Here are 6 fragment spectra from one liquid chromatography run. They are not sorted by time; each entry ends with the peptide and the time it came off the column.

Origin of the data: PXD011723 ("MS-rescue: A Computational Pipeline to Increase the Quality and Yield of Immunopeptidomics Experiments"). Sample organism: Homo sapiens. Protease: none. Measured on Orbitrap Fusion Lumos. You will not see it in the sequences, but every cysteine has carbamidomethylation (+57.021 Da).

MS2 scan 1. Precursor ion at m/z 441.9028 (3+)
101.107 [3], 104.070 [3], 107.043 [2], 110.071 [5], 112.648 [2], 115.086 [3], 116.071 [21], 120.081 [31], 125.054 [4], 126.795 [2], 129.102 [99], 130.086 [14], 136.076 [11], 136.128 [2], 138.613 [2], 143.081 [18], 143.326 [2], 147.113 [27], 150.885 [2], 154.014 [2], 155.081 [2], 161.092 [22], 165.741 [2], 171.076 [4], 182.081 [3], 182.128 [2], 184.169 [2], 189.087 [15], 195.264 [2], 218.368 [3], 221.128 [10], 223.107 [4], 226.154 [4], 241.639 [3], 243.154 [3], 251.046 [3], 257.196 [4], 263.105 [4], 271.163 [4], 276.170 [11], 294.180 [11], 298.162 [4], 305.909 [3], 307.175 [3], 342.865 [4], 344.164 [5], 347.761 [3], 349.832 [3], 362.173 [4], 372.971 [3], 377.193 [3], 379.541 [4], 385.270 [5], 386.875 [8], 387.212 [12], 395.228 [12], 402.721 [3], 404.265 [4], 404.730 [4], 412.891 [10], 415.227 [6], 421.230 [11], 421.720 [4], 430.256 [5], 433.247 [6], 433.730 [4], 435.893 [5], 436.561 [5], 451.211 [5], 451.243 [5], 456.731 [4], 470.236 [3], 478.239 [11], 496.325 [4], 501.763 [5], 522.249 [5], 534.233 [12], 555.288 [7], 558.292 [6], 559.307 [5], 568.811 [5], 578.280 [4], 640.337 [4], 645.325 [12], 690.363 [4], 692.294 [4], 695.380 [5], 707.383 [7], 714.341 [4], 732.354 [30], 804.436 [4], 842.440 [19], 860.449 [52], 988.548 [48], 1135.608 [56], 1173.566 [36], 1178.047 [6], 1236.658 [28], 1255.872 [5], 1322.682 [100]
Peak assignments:
147.113  y1 +K
294.180  y2 +F
395.228  y3 +T
558.292  y4 +Y
645.325  y5 +S
732.354  y6 +S
860.449  y7 +K
988.548  y8 +K
1135.608  y9 +F
1236.658  y10 +T
412.891  y10^3+
189.087  b2 +ST
129.102  y1-H2O
130.086  y1-NH3
276.170  y2-H2O
714.341  y6-H2O
842.440  y7-H2O
421.720  y7-H2O^2+
559.307  y9-H2O^2+
171.076  b2-H2O
161.092  a2
257.196  int. KK
404.265  int. FKK
101.107  Imm-K
120.081  Imm-F
136.076  Imm-Y
Proposed sequence: STFKKSSYTFK 99%
Eluted at 30.2 min

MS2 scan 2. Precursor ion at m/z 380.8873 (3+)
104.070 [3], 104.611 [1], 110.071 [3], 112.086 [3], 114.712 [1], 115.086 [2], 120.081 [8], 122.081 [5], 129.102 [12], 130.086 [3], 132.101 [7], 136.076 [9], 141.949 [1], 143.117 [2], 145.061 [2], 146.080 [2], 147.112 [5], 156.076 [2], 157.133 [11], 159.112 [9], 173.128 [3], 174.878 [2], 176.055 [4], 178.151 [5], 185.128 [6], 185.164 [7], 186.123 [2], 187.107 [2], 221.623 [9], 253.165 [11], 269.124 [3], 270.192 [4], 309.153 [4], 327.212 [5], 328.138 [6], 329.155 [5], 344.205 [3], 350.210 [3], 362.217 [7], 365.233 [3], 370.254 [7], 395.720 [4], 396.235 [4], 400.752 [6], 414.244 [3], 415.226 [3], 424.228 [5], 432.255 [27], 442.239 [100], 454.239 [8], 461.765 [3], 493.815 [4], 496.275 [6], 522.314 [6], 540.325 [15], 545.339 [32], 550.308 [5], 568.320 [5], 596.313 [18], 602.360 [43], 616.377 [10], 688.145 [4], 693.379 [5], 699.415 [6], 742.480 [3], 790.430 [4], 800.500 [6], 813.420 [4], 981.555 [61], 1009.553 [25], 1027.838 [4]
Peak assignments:
132.101  y1 +L
432.255  y4 +RGS
545.339  y5 +L
602.360  y6 +G
699.415  y7 +P
350.210  y7^2+
270.192  b2 +LR
327.212  b3 +G
442.239  b4 +D
221.623  b4^2+
596.313  b6 +PG
461.765  b9^2+ +LRG
1009.553  b10 +S
414.244  y4-H2O
415.226  y4-NH3
253.165  b2-NH3
424.228  b4-H2O
496.275  b10-H2O^2+
568.320  a6
981.555  a10
145.061  int. GS
329.155  int. RGD
112.086  Imm-R-NH3
Proposed sequence: LRGDPGLRGSL 99%
Eluted at 40.7 min

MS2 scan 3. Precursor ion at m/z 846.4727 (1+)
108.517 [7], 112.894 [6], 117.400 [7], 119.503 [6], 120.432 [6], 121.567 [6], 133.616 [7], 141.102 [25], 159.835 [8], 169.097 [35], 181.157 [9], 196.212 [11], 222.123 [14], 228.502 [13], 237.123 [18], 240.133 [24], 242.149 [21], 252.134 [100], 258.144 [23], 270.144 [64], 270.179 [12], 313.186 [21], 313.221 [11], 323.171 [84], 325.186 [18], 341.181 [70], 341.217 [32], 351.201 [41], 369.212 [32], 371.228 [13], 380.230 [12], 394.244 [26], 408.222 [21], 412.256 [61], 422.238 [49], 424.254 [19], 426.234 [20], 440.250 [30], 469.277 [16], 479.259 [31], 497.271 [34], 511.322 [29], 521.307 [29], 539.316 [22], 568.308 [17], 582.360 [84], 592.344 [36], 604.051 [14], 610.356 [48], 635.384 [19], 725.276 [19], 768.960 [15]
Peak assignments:
237.123  y2 +AF
169.097  b2 +AP
240.133  b3 +A
341.181  b4 +T
440.250  b5 +V
497.271  b6 +G
610.356  b7 +L
323.171  b4-H2O
422.238  b5-H2O
479.259  b6-H2O
592.344  b7-H2O
141.102  a2
313.186  a4
412.256  a5
469.277  a6
582.360  a7
242.149  int. GLA
252.134  int. PAT-H2O
258.144  int. TVG
270.144  int. PAT
270.179  int. VGL
341.217  int. VGLA
369.212  int. PATV
371.228  int. TVGL
426.234  int. PATVG
539.316  int. PATVGL
Proposed sequence: APATVGLAF 99%
Eluted at 78.7 min

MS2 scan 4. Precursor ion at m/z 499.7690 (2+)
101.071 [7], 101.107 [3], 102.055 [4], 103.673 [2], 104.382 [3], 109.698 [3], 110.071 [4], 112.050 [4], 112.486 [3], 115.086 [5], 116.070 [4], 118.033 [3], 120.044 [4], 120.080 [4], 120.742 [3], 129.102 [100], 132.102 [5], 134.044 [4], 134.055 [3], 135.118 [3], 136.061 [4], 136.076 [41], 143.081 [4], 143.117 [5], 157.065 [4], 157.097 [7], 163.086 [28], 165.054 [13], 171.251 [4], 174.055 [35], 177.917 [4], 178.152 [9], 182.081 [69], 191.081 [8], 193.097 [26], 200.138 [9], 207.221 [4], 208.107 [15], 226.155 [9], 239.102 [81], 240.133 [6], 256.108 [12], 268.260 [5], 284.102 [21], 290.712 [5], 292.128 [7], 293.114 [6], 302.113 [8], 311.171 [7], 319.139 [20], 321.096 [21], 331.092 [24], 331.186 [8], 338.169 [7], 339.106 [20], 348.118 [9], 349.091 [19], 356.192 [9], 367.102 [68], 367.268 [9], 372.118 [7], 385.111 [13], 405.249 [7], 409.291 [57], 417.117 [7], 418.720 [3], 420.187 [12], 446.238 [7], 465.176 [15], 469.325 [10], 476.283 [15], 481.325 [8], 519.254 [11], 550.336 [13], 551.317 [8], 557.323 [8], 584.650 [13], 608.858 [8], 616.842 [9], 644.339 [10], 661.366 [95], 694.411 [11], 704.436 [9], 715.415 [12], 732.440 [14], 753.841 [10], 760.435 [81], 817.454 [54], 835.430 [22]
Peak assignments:
182.081  y1 +Y
239.102  y2 +G
338.169  y3 +V
405.249  b3 +KLY
476.283  b4 +A
661.366  b6 +GQ
331.186  b6^2+
760.435  b7 +V
817.454  b8 +G
644.339  b6-NH3
101.107  a1
732.440  a7
292.128  int. YAG
356.192  int. AGQV
420.187  int. YAGQ
101.071  Imm-Q
136.076  Imm-Y
Proposed sequence: KLYAGQVGY 99%
Eluted at 46.7 min

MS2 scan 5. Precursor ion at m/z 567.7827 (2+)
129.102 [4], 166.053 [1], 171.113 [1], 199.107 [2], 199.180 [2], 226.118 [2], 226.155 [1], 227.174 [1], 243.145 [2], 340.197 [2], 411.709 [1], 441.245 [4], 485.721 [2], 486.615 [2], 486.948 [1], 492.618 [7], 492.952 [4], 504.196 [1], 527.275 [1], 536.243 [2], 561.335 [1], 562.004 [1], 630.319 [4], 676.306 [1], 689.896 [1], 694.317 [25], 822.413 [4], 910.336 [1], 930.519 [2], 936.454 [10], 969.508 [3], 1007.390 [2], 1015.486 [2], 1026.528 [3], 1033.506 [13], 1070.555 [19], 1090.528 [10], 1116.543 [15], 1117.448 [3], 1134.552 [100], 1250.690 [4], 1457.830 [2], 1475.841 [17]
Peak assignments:
166.053  y1 +M(ox)
694.317  y6
822.413  y7 +K
411.709  y7^2+
936.454  y8 +N
1033.506  y9 +P
199.107  b2 +TP
441.245  b4 +NK
969.508  b9
630.319  y6-CH4SO
676.306  y6-H2O
171.113  a2
1134.552  p
340.197  int. PNK
Proposed sequence: TPNKPSRTSM(ox) 99%
Eluted at 20.7 min

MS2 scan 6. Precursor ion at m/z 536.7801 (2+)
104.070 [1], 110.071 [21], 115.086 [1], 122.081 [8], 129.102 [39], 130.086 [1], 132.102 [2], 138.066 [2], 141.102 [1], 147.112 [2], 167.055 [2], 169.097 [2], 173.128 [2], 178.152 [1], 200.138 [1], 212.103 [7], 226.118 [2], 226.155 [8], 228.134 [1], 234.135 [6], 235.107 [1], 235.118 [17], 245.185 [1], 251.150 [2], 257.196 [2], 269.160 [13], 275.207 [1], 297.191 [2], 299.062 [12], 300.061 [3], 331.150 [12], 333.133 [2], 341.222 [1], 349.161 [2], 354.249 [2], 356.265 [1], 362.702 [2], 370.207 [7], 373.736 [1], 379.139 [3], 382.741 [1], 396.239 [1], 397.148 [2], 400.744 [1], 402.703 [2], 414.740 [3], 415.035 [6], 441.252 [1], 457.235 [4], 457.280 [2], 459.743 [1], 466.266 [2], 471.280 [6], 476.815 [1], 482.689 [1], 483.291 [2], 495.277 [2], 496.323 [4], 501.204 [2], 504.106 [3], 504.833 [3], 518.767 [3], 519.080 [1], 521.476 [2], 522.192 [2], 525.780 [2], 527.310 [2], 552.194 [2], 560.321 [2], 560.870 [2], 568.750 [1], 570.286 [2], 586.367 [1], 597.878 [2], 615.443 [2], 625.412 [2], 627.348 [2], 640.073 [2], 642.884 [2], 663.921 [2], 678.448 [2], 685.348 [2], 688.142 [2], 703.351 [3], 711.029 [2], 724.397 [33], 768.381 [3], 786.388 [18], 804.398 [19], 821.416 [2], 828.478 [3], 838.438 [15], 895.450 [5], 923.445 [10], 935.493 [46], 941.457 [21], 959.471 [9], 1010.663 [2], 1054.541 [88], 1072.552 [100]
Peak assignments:
132.102  y1 +L
269.160  y2 +H
370.207  y3 +T
483.291  y4 +I
627.348  y6 +GS
724.397  y7 +P
362.702  y7^2+
838.438  y8 +N
935.493  y9 +P
235.118  b2 +HP
349.161  b3 +N
703.351  b7
804.398  b8 +T
402.703  b8^2+
941.457  b9 +H
251.150  y2-H2O
821.416  y8-NH3
331.150  b3-H2O
786.388  b8-H2O
923.445  b9-H2O
1072.552  p
110.071  Imm-H
Proposed sequence: HPNPGSITHL 99%
Eluted at 38.1 min